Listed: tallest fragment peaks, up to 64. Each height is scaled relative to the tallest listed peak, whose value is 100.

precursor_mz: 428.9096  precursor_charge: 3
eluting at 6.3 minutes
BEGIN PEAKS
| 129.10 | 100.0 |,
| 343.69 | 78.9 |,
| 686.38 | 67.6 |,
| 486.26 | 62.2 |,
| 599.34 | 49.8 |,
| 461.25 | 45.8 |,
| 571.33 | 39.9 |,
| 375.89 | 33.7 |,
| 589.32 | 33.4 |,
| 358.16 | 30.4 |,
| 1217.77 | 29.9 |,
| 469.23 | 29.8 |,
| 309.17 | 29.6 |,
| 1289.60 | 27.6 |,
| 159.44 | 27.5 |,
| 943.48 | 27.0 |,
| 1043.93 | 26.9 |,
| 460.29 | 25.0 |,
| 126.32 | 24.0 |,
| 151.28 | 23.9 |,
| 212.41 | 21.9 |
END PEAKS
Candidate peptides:
1. KIEDLPENAKK: high, 90%
Mass error: -1.2 ppm | Matched intensity: 53% | Bonds covered: 3 of 10 | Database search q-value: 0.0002 | Species: Eubacterium maltosivorans | Observed mass: 1283.707 Da | Order not shown by the fragments: K1-D4, P6-E7, N8-K11
Peak annotations: 129.10 = y1-18, 343.69 = y6^2+, 358.16 = int. IED, 460.29 = y4, 469.23 = b4-17, 486.26 = b4, 599.34 = b5, 686.38 = y6

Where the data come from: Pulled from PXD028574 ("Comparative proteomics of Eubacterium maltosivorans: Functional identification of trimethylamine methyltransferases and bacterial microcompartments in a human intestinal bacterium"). The sample originates from Eubacterium maltosivorans. Sample details: material: cells; medium: basal medium with 2.5 g/L peptone and 2.5 g/L yeast extract; time: late exponential phase. Proteolytic enzyme: trypsin. Setup: Orbitrap Exploris 480, HCD.